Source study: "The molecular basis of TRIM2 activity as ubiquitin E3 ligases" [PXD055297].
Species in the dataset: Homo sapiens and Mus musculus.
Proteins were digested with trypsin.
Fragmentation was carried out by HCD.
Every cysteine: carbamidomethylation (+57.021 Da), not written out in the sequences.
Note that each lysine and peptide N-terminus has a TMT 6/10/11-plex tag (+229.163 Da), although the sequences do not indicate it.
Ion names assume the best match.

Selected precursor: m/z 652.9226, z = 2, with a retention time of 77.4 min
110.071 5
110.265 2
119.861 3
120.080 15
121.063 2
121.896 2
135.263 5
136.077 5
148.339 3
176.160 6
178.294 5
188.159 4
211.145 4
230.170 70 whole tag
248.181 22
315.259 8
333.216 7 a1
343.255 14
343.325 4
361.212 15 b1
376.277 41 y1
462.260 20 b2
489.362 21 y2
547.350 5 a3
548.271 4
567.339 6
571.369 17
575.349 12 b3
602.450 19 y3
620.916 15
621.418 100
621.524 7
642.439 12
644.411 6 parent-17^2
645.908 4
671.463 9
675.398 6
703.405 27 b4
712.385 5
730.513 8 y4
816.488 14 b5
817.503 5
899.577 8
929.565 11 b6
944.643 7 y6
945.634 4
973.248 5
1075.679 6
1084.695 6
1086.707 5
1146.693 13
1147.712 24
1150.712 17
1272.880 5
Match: MTLQLIK [confident]
PTMs: only the fixed ones; Mass error: +0.2 ppm; Explained intensity: 42%; Backbone bonds with an ion: 6 of 6; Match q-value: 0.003